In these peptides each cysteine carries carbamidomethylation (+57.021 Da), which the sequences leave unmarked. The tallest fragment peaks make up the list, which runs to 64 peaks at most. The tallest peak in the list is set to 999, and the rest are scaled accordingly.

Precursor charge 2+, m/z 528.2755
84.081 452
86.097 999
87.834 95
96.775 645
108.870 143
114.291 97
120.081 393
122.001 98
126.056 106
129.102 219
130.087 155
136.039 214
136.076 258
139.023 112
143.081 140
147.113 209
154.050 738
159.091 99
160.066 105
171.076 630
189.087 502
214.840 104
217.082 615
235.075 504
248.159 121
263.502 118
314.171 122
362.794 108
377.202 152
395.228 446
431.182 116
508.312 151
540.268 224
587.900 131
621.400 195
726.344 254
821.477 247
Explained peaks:
84.081 imm(K-NH3)
86.097 imm(L/I)
120.081 imm(F)
129.102 y1-H2O
130.087 y1-NH3
147.113 y1
171.076 b2-CH4SO
235.075 b2
248.159 y2
314.171 internal AEI
395.228 y3
508.312 y4
621.400 y5
821.477 y7
Call: SM(ox)AEIIFTK
How sure: very strong
Formula: C47H78N10O15S
Calculated monoisotopic mass: 1054.5369 Da
Precursor mass error: -0.4 ppm
Intensity explained: 48%
Cleavages seen: 6 of 8
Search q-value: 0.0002
Protein match: Cysteine desulfurase SufS (sufS, O32164)
Protein's organism: Bacillus subtilis
Observed mass: 1054.536 Da

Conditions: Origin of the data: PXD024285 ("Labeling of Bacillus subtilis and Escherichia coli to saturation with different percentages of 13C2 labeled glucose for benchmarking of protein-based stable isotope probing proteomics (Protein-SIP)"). The study covers Escherichia coli and Bacillus subtilis subsp. subtilis 6051-HGW. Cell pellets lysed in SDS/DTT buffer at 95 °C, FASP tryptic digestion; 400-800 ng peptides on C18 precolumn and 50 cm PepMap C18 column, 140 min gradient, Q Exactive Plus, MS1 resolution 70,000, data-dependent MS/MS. Recorded for this sample: strain: ATCC 6051; material: cells; medium: Bacillus minimal medium with glucose; treatment: glucose-2-13C labeling; dose: 0% 13C2 glucose (natural abundance). Digestion was done with trypsin. Setup: Q Exactive Plus, HCD.